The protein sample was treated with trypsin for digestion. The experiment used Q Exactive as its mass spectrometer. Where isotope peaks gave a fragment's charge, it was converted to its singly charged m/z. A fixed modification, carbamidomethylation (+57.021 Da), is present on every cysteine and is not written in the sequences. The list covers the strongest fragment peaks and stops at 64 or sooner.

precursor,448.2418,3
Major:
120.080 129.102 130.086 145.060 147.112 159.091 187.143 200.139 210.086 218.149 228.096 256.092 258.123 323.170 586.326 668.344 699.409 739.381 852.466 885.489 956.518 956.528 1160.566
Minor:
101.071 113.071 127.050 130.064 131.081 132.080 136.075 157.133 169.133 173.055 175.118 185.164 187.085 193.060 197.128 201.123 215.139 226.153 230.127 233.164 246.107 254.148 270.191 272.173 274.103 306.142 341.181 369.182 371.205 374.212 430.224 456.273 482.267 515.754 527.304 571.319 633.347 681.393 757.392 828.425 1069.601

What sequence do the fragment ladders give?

The precursor is at m/z 448.2418, its charge is 3+, and its neutral mass is 1341.704 Da.

y ions in order from the C-terminus, measured from water plus a proton (19.018):
y1 147.112: +128.094 = K
y2 218.149: +71.037 = A
y4 430.224: +212.075 = a gap, perhaps D + P
y5 586.326: +156.102 = R
y6 699.409: +113.083 = L/I
y7 885.489: +186.080 = W
y8 956.528: +71.039 = A
y9 1069.601: +113.073 = L/I
From the last y ion up to MH+: 273.11 = a gap, perhaps C(+57.02) + L/I, or S + W

For the b series, read from the N-terminus and start from a proton (1.007):
b2 173.055: +172.048 = a gap, perhaps D + G
b3 274.103: +101.048 = T
b? 757.392: +483.289 = a stretch of undetermined residues

Combined: {172.048}TLAWLR{212.075}AK. These steps give only the mass of each gap. Leu and Ile weigh the same, so both are written L.

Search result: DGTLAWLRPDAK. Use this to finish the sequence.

172.048 = DG (calculated 172.048)
212.075 = PD (calculated 212.080)
The peptide's calculated mass is 1341.704 Da.

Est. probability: 99%
Identified fragments: y1-H2O 129.10, y1-NH3 130.09, a2 145.06, y1 147.11, imm(W) 159.09, b2 173.06, internal TL-CO 187.14, internal TL-H2O 197.13, y2-H2O 200.14, y2-NH3 201.12, internal TL 215.14, y2 218.15, internal AW-CO 230.13, a3 246.11, b3-H2O 256.09, internal AW 258.12, internal LR 270.19, b3 274.10, internal LAW 371.21, y4 430.22, internal WLR 456.27, internal LRPD 482.27, internal AWLR 527.30, y5 586.33, y6-H2O 681.39, y6 699.41, b7-H2O 739.38, b7 757.39, y7 885.49, y8 956.53, y9 1069.60